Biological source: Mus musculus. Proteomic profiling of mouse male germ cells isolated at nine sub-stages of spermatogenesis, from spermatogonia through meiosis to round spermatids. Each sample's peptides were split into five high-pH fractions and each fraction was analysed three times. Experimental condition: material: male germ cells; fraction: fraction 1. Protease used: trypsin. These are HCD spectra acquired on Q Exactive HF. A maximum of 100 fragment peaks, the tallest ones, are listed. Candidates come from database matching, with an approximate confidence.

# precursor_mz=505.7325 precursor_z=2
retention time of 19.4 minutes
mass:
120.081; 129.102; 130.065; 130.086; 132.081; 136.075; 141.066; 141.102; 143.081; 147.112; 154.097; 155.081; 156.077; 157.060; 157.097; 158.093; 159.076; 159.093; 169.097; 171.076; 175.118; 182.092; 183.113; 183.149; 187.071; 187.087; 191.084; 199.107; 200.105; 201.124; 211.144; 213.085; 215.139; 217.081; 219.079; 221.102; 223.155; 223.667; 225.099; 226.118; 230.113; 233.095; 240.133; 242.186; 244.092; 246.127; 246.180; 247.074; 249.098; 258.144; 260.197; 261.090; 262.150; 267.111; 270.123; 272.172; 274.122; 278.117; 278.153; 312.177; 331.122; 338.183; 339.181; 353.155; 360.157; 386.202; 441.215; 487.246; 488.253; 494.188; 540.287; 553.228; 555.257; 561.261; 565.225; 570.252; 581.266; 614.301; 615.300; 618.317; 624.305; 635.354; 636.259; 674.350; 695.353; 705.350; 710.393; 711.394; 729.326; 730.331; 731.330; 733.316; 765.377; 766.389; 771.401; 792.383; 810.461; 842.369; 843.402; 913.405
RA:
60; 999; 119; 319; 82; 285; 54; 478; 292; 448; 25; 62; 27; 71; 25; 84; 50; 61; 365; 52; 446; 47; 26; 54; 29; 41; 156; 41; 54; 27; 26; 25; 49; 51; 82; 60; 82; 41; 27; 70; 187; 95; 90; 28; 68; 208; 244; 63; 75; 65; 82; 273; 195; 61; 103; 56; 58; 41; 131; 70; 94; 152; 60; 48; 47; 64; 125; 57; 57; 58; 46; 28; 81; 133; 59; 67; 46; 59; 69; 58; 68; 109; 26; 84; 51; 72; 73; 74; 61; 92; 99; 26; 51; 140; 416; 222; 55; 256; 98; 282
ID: PAASENYMK
Probability correct: 99%
Modified residues: none; Mass error: -3.4 ppm; Explained intensity: 38%; Cleavages seen: 7 of 8; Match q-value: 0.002; From protein: General transcription factor IIF subunit 2 (Gtf2f2, Q8R0A0); Position in protein: 118-126; Taxon: Mus musculus; Measured neutral mass: 1009.450 Da
Peak annotations:
147.112,y1
278.153,y2
441.215,y3
555.257,y4
842.369,y7
913.405,y8
169.097,b2
240.133,b3
570.252,b6
733.316,b7
129.102,y1-H2O
130.086,y1-NH3
553.228,b6-NH3
141.102,a2
230.113,int. AAS
331.122,int. SEN
494.188,int. SENY
136.075,imm. Y